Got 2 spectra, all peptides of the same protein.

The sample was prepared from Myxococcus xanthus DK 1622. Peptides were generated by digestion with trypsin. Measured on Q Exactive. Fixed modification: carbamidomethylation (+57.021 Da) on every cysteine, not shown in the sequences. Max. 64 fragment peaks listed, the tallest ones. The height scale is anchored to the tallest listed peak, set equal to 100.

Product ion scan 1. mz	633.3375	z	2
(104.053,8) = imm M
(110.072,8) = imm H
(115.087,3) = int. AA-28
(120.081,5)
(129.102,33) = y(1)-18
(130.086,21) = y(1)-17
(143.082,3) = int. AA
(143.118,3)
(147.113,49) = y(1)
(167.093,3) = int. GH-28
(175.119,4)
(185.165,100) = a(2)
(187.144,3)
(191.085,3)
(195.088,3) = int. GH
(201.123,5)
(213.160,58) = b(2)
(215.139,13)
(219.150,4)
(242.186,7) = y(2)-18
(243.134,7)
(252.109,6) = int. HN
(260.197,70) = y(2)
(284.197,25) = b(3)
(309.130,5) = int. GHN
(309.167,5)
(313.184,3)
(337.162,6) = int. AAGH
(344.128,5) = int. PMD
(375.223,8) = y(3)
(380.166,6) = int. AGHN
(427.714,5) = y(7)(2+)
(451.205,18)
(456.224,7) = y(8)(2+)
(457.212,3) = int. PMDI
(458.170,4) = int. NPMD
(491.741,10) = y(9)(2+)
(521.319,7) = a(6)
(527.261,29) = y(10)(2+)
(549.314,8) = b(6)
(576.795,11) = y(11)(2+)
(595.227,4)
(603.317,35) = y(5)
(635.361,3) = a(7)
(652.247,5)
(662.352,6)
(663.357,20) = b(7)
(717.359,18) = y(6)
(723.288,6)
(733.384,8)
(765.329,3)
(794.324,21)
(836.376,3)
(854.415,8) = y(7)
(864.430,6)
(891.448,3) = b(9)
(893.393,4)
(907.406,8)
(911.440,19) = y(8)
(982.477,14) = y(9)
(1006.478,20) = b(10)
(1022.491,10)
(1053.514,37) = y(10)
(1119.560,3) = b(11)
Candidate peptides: {"LVAAGHNPMDIK": "99%"}

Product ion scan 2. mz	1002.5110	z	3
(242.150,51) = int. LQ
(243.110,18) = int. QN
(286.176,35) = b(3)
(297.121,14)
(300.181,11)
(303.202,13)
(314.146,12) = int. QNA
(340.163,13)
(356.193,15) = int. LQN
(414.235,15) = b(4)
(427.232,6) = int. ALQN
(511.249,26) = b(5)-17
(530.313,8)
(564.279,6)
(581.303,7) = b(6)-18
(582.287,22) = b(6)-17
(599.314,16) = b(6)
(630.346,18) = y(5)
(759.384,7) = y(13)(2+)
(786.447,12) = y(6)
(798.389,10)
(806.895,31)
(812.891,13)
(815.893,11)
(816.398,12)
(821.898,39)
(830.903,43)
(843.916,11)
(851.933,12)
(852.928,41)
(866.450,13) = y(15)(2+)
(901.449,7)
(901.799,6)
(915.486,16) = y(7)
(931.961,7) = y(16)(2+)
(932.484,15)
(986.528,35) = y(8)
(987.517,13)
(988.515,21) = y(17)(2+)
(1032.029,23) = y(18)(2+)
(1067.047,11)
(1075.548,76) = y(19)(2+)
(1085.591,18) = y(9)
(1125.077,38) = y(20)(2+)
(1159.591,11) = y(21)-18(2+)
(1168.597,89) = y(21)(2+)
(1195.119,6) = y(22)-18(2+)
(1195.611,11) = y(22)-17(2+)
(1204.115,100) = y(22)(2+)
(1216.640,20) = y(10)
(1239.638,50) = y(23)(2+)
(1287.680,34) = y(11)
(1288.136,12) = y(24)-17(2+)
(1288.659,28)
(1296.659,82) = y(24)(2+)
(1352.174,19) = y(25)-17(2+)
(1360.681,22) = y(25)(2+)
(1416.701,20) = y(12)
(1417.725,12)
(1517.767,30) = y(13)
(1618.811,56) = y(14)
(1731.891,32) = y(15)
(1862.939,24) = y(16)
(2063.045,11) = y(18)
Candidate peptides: {"TALQNAASVSSLMLTTEAMVAERPKEEK": "99%"}

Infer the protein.
Chaperonin GroEL 2 (groEL2, Q1D2S1).

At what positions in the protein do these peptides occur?
LVAAGHNPMDIK (105-116), TALQNAASVSSLMLTTEAMVAERPKEEK (500-527).

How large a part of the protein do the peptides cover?
The peptides include 40 of the 549 residues of the protein (7%).